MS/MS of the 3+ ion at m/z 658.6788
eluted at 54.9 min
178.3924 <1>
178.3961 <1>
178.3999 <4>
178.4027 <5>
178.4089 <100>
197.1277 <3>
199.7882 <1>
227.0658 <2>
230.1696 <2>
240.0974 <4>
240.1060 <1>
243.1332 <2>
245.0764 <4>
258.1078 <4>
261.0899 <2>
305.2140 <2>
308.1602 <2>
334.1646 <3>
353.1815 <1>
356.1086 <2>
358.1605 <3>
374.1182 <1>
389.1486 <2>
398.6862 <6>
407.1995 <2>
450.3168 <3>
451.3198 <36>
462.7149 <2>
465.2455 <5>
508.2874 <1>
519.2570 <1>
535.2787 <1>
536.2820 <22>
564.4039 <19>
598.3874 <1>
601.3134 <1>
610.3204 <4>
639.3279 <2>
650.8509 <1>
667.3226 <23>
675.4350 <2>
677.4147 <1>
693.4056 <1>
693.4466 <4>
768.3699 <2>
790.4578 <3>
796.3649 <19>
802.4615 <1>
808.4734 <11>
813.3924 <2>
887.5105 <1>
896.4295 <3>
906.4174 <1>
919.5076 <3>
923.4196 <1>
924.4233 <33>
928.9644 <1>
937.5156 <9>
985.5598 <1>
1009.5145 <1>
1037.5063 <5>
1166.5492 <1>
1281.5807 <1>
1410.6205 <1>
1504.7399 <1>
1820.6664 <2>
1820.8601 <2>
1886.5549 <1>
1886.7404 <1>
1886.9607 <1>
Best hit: (+304.21)-C(+57.02)AMEQIEDEIK(+304.21)
Probability correct: 99%
Theoretical neutral mass: 1973.0095 Da
Mass error: +2.6 ppm
Explained intensity: 59%
Protein's organism: Homo sapiens
Measured neutral mass: 1973.015 Da
Cleavage: one end was not made by the enzyme
Residues whose order the peaks leave open: none
Fragment assignments: 451.3198 -> y1 | 924.4233 -> b5 | 667.3226 -> b3 | 536.2820 -> b2 | 564.4039 -> y2 | 796.3649 -> b4 | 808.4734 -> y4 | 937.5156 -> y5 | 465.2455 -> b1 | 1037.5063 -> b6 | 240.0974 -> internal EQ-18 | 693.4466 -> y3 | 245.0764 -> internal ED | 258.1078 -> internal EQ | 896.4295 -> a5 | 790.4578 -> y4-18 | 358.1605 -> internal IED | 919.5076 -> y5-18 | 639.3279 -> a3 | 261.0899 -> internal ME | 227.0658 -> internal ED-18 | 356.1086 -> internal EDE-18 | 305.2140 -> tag ion | 243.1332 -> internal IE | 768.3699 -> a4 | 389.1486 -> internal MEQ | 675.4350 -> y3-18 | 1410.6205 -> b9 | 906.4174 -> b5-18 | 1009.5145 -> a6 | 1166.5492 -> b7 | 1281.5807 -> b8 | 508.2874 -> a2 | 374.1182 -> internal EDE

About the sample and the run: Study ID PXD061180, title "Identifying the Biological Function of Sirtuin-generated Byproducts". Sampled organism(s): Homo sapiens. Sample details: strain: HCT116; material: cell lysate; extract: soluble fraction after 48-58 °C heat gradient; multiplexed treatments: water control, O-acetyl-ADP-ribose, ADP-ribose, nicotinamide, NAD, AMP (1 mM each). The digesting enzyme was trypsin. The fragmentation method was HCD, and the measurements were made on Orbitrap Fusion Lumos.